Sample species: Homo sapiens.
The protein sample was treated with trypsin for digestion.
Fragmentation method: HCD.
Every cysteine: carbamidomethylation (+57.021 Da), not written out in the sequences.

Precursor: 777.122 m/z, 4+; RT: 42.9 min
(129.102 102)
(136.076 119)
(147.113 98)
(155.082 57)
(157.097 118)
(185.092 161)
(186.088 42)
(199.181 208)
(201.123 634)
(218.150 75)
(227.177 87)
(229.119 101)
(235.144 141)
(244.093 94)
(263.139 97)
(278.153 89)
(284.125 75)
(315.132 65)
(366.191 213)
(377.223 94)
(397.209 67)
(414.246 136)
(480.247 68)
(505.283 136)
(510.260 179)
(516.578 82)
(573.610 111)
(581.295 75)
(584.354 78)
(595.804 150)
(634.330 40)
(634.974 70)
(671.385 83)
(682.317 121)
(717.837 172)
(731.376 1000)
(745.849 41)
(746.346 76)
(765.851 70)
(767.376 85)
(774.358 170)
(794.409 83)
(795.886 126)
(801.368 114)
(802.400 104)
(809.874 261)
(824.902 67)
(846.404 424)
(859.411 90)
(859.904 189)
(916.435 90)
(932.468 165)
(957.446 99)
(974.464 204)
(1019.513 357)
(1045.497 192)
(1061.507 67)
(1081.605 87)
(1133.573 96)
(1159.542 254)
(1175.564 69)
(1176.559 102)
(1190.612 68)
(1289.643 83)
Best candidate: DLPSPGLELSGDHASNQGAVNAQDPEGAVMK as its M+1 isotope 90%
Mods: none
Chemical formula: C129H206N38O49S
Explained intensity: 53%
Bonds covered: 13 of 30
Protein: Leucine-rich repeat-containing protein 27 (LRRC27, Q9C0I9)
Location: 196-226
Order not fixed by the main ion series: D1-L2, P3-P5, G6-Q17, G18-V20, G27-A28
Marked peaks: {"129.102": "y1-18", "147.113": "y1", "155.082": "int PG", "157.097": "int PS-28", "185.092": "int PS", "186.088": "int QG", "201.123": "a2", "229.119": "b2", "244.093": "int QD", "278.153": "y2", "284.125": "int PEG", "315.132": "int AQD", "366.191": "y7^2+", "377.223": "y3", "397.209": "int PGLE", "505.283": "y5", "510.260": "b5", "581.295": "int PSPGLE", "634.330": "y6", "731.376": "y7", "846.404": "y8", "859.904": "b17^2+", "957.446": "y9-17", "974.464": "y9", "1045.497": "y10", "1159.542": "y11"}